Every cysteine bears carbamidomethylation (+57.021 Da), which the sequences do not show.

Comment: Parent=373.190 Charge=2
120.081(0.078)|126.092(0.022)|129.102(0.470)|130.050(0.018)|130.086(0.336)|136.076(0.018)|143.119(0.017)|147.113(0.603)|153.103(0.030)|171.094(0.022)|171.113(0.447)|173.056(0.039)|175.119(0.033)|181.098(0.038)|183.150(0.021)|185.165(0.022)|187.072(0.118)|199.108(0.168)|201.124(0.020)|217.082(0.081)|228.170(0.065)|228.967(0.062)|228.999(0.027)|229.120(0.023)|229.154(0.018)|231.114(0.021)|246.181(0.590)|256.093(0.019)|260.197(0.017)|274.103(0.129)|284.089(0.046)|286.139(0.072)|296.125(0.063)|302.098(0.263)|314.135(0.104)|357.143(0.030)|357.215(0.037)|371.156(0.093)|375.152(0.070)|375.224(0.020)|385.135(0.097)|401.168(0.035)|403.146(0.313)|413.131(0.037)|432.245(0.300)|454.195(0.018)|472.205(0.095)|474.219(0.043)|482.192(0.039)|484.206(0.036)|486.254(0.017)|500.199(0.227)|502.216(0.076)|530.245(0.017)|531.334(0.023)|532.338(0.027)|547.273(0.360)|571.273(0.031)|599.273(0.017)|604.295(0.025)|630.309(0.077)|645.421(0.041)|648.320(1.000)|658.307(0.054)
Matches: {"PTDGEVK": "secure"}
Chemical formula: C31H52N8O13 | Calculated monoisotopic mass: 744.3654 Da | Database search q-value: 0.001 | Neutral mass: 744.365 Da | Termini: one end was not made by the enzyme | Stretches of unproven order: none
Assignments: {"129.102": "y(1)-H2O", "130.086": "y(1)-NH3", "147.113": "y(1)", "171.113": "a(2)", "173.056": "internal DG", "181.098": "b(2)-H2O", "187.072": "internal GE", "199.108": "b(2)", "201.124": "internal EV-CO", "217.082": "internal TD", "228.170": "y(2)-H2O", "229.120": "internal EV", "229.154": "y(2)-NH3", "246.181": "y(2)", "256.093": "internal TDG-H2O", "274.103": "internal TDG", "284.089": "internal DGE-H2O", "286.139": "a(3)", "296.125": "b(3)-H2O", "302.098": "internal DGE", "314.135": "b(3)", "357.215": "y(3)-H2O", "371.156": "b(4)", "375.224": "y(3)", "401.168": "internal DGEV", "403.146": "internal TDGE", "432.245": "y(4)", "472.205": "a(5)", "482.192": "b(5)-H2O", "500.199": "b(5)", "530.245": "y(5)-NH3", "547.273": "y(5)", "571.273": "a(6)", "599.273": "b(6)", "630.309": "y(6)-H2O", "648.320": "y(6)"}

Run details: Sample conditions: organism: Metallosphaera javensis; material: whole cells; treatment: none (host monoculture). Digestion was done with trypsin. Fragmentation by HCD; spectra measured on Orbitrap Exploris 480.